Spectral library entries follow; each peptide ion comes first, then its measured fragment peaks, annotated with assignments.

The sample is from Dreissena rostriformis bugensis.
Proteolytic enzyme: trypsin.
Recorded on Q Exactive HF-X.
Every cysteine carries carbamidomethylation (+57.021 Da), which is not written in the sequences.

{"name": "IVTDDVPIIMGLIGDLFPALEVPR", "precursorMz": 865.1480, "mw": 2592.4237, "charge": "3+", "mz_array": [104.053, 120.081, 136.076, 169.097, 175.119, 183.149, 185.165, 189.069, 210.025, 211.144, 213.160, 255.146, 272.171, 282.180, 284.196, 286.140, 302.153, 324.228, 328.186, 332.109, 371.240, 391.233, 399.216, 403.183, 411.226, 415.236, 431.176, 455.265, 484.287, 500.284, 510.293, 512.290, 526.251, 530.247, 544.262, 549.295, 577.810, 587.288, 597.373, 613.372, 615.329, 625.366, 626.382, 643.329, 684.406, 700.362, 738.448, 740.374, 754.395, 781.455, 853.471, 910.507, 928.525, 942.467, 966.551, 1023.582, 1041.610, 1055.540, 1154.614, 1156.628, 1213.656, 1267.697, 1326.748, 1496.850], "intensity_array": [6, 12, 3, 6, 4, 4, 20, 3, 3, 7, 16, 3, 18, 4, 3, 10, 7, 9, 3, 9, 18, 11, 3, 3, 9, 3, 10, 4, 5, 8, 3, 6, 4, 5, 13, 3, 8, 4, 5, 8, 5, 10, 3, 19, 9, 3, 6, 3, 4, 100, 9, 9, 45, 5, 9, 3, 17, 3, 11, 19, 50, 3, 9, 4], "ann": ["imm(M)", "imm(F)", "", "internal-PA", "y(1)+", "internal-PI-CO", "a(2)+", "internal-MG", "", "internal-PI", "b(2)+", "y(2)-NH3+", "y(2)+", "internal-PAL", "internal-GLI", "internal-IGD", "internal-IMG", "internal-PII", "", "internal-TDD", "y(3)+", "y(7)++", "", "", "b(4)-H2O+", "internal-IIMG", "internal-VTDD", "internal-PIIM", "", "y(4)+", "internal-PALEV", "internal-PIIMG", "b(5)-H2O+", "", "b(5)+", "", "", "", "", "y(5)+", "", "", "", "b(6)+", "y(6)+", "", "", "b(7)+", "", "y(7)+", "b(8)+", "y(8)-H2O+", "y(8)+", "", "b(9)+", "", "y(9)+", "", "b(11)+", "y(10)+", "y(11)+", "b(12)+", "y(12)+", "y(14)+"]}
Assignment confidence: very high

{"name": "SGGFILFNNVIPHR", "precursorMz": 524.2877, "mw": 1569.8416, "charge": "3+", "mz_array": [104.054, 110.072, 111.054, 117.066, 120.081, 123.927, 129.102, 130.086, 134.630, 136.076, 145.061, 147.113, 175.119, 177.102, 199.180, 201.123, 202.082, 205.098, 205.120, 223.608, 227.177, 229.093, 233.164, 235.119, 257.311, 260.198, 261.161, 262.119, 263.136, 298.140, 304.125, 312.179, 318.182, 321.155, 349.151, 375.202, 376.161, 392.205, 409.230, 410.626, 410.685, 411.229, 416.494, 434.241, 444.219, 462.235, 475.231, 506.253, 519.331, 522.314, 588.318, 621.380, 735.425, 787.366, 788.356, 832.447, 849.463, 953.547, 996.541, 997.531, 1109.626, 1190.026, 1364.719], "intensity_array": [4, 7, 4, 15, 96, 6, 16, 7, 6, 16, 22, 10, 45, 14, 10, 6, 22, 8, 7, 4, 8, 5, 22, 6, 4, 4, 7, 16, 5, 5, 6, 9, 9, 26, 18, 6, 8, 16, 100, 8, 10, 5, 5, 5, 8, 7, 6, 6, 5, 40, 8, 14, 14, 9, 5, 9, 28, 6, 16, 10, 7, 7, 5], "ann": ["", "imm(H)", "", "a(2)+", "imm(F)", "", "", "", "", "", "b(2)+", "", "y(1)+", "internal-GF-CO", "internal-IL-CO", "", "b(3)+", "internal-GF", "y(3)++", "", "internal-IL", "internal-NN", "internal-FI-CO", "internal-PH", "", "", "internal-FI", "internal-FN", "", "", "", "y(2)+", "internal-GFI", "a(4)+", "b(4)+", "internal-LFN", "internal-FNN", "y(3)-NH3+", "y(3)+", "", "", "", "", "a(5)+", "b(5)-H2O+", "b(5)+", "internal-FNNV", "", "", "y(4)+", "", "y(5)+", "y(6)+", "", "", "y(7)-NH3+", "y(7)+", "", "y(8)+", "", "y(9)+", "", ""]}
Assignment confidence: very high

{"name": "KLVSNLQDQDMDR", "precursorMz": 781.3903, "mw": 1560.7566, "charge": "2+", "mz_array": [101.107, 129.102, 129.113, 136.075, 147.113, 175.119, 183.149, 185.165, 187.144, 197.165, 213.087, 214.191, 215.140, 224.176, 225.160, 242.187, 313.258, 315.204, 323.244, 341.252, 345.213, 416.251, 421.186, 428.286, 507.295, 525.298, 536.216, 547.303, 572.345, 586.251, 618.255, 643.767, 647.250, 664.269, 684.364, 692.293, 724.294, 739.828, 748.831, 764.356, 772.377, 772.880, 779.296, 784.414, 799.390, 890.338, 898.490, 907.360, 923.386, 944.453, 959.419, 960.437, 961.464, 1020.442, 1088.474, 1134.485, 1171.502, 1204.495, 1221.518, 1286.532, 1319.614, 1320.587, 1432.706, 1433.669], "intensity_array": [11, 100, 7, 7, 11, 57, 20, 9, 22, 19, 7, 9, 19, 10, 11, 17, 8, 15, 15, 18, 10, 11, 34, 7, 8, 7, 7, 8, 12, 12, 7, 9, 7, 33, 28, 44, 22, 9, 22, 10, 7, 18, 23, 18, 7, 11, 8, 32, 7, 8, 12, 12, 11, 26, 11, 28, 8, 9, 74, 10, 7, 57, 7, 23], "ann": ["a(1)+", "", "imm(R)", "", "", "y(1)+", "", "", "", "", "", "a(2)+", "", "b(2)-H2O+", "b(2)-NH3+", "b(2)+", "a(3)+", "", "b(3)-H2O+", "b(3)+", "", "", "y(3)+", "b(4)+", "", "b(5)-NH3+", "y(4)+", "", "", "", "", "", "y(5)-NH3+", "y(5)+", "", "", "", "", "", "", "prec-H2O++", "prec-NH3++", "y(6)+", "", "", "y(7)-NH3+", "", "y(7)+", "", "", "", "", "", "y(8)+", "", "y(9)+", "", "y(10)-NH3+", "y(10)+", "", "", "y(11)+", "", "y(12)+"]}
Assignment confidence: high

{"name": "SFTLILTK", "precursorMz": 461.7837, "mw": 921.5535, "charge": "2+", "mz_array": [110.072, 120.081, 129.102, 130.086, 136.076, 147.113, 156.076, 157.134, 159.091, 162.091, 171.077, 175.119, 185.055, 187.087, 187.144, 199.181, 201.124, 207.113, 210.025, 213.695, 215.139, 219.081, 227.175, 230.151, 233.165, 235.084, 235.107, 246.124, 248.160, 261.160, 283.143, 285.136, 294.180, 300.644, 318.144, 328.223, 336.155, 340.125, 343.237, 346.199, 350.109, 359.031, 361.243, 368.120, 380.209, 391.752, 398.216, 410.255, 410.316, 441.308, 456.272, 474.330, 487.194, 513.787, 515.189, 554.334, 570.326, 587.412, 600.275, 628.272, 650.358, 688.456, 691.378, 698.448], "intensity_array": [17, 58, 34, 26, 8, 26, 3, 4, 4, 7, 3, 10, 5, 3, 8, 3, 3, 100, 3, 4, 22, 5, 6, 5, 5, 3, 14, 5, 21, 4, 3, 7, 12, 3, 4, 18, 3, 3, 3, 5, 8, 3, 18, 29, 3, 3, 3, 3, 3, 4, 3, 10, 5, 6, 19, 6, 4, 7, 5, 8, 8, 20, 3, 3], "ann": ["", "imm(F)", "y(1)-H2O+", "y(1)-NH3+", "", "y(1)+", "", "", "", "", "", "", "", "", "internal-TL-CO", "internal-LI-CO", "", "a(2)+", "", "", "internal-TL", "", "internal-LI", "y(2)-H2O+", "", "", "b(2)+", "", "y(2)+", "", "", "", "", "", "b(3)-H2O+", "internal-TLI", "b(3)+", "", "y(3)-H2O+", "", "", "", "y(3)+", "", "", "", "", "", "", "internal-TLIL", "", "y(4)+", "", "", "", "", "", "y(5)+", "", "", "", "y(6)+", "", ""]}
Assignment confidence: very high